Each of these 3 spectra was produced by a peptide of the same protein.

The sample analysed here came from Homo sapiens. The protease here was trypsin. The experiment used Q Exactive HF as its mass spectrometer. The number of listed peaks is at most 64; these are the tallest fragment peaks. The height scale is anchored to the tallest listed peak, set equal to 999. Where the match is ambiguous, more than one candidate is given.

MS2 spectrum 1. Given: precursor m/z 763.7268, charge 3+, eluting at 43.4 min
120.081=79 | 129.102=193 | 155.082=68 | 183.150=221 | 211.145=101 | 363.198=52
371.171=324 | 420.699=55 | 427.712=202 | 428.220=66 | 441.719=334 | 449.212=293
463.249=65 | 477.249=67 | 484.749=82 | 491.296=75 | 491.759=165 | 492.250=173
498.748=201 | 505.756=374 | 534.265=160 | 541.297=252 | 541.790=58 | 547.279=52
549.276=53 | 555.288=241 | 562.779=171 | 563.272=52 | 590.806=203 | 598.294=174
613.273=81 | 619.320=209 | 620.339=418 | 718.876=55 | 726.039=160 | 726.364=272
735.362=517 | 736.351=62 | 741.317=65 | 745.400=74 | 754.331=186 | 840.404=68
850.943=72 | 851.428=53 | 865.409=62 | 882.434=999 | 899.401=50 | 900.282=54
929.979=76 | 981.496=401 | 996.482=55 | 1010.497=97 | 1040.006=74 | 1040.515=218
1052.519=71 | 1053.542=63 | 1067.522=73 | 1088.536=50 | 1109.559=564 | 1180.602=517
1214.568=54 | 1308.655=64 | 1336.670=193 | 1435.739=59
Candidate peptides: {"LPGYASHQVGVAGAVFDESTRK": "99%"}
Explained peaks:
120.081: imm. F
129.102: y(1)-H2O+
155.082: internal PG
183.150: a(2)+
211.145: b(2)+
427.712: b(8)++
441.719: y(7)++
477.249: b(9)++
491.296: y(4)+
505.756: b(10)++
555.288: b(11)++
590.806: b(12)++
613.273: internal PGYASH
619.320: b(13)++
620.339: y(5)+
726.364: b(7)+
735.362: y(6)+
850.943: y(16)++
865.409: y(7)-NH3+
882.434: y(7)+
929.979: y(18)++
981.496: y(8)+
1010.497: b(10)+
1040.006: y(20)++
1052.519: y(9)+
1088.536: y(21)++
1109.559: b(11)+
1180.602: b(12)+
1308.655: b(14)+
1336.670: y(13)+
1435.739: y(14)+

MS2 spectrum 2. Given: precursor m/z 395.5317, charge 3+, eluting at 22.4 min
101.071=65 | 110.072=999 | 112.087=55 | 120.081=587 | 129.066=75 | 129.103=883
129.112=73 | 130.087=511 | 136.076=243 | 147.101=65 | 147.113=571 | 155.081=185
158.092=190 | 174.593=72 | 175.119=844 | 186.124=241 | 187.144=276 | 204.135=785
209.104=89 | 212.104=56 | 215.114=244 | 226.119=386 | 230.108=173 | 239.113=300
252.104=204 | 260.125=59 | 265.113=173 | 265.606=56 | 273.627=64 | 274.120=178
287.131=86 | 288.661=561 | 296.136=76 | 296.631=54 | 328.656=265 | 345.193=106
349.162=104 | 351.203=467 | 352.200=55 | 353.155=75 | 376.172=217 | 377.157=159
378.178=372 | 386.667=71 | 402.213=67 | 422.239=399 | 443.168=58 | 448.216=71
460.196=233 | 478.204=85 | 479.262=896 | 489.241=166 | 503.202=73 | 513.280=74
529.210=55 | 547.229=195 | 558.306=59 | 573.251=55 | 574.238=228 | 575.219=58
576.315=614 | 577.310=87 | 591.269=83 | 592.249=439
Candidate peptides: {"QQHTNPGAFGK": "99%"}
Explained peaks:
101.071: a(1)+
110.072: imm. H
120.081: imm. F
129.066: internal GA
129.103: y(1)-H2O+
130.087: y(1)-NH3+
147.113: y(1)+
155.081: internal PG
186.124: y(2)-H2O+
204.135: y(2)+
212.104: internal NP
226.119: internal PGA
239.113: b(2)-H2O+
288.661: y(6)++
296.136: b(5)-H2O++
296.631: b(5)-NH3++
351.203: y(3)+
353.155: internal HTN
376.172: b(3)-H2O+
377.157: b(3)-NH3+
422.239: y(4)+
478.204: b(4)-NH3+
479.262: y(5)+
576.315: y(6)+
591.269: b(5)-H2O+
592.249: b(5)-NH3+

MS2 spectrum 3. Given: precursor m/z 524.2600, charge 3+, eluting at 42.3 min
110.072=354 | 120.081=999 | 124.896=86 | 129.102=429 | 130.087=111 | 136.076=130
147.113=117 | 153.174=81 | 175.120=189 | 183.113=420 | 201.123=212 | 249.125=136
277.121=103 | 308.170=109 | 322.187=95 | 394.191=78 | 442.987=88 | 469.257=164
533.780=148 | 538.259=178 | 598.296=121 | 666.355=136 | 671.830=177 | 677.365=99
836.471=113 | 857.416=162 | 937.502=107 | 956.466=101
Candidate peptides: {"EVFEETGIKSEFR": "90%"}
Explained peaks:
120.081: imm. F
175.120: y(1)+
201.123: a(2)+
322.187: y(2)+
469.257: y(8)++
533.780: y(9)++
538.259: y(4)+
598.296: y(10)++
666.355: y(5)+
671.830: y(11)++
836.471: y(7)+
937.502: y(8)+

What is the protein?
Nucleoside diphosphate-linked moiety X motif 6 (NUDT6, P53370).

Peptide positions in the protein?
LPGYASHQVGVAGAVFDESTRK (136-157), EVFEETGIKSEFR (191-203), QQHTNPGAFGK (210-220).

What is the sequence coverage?
They account for 46 of the protein's 316 residues (15%).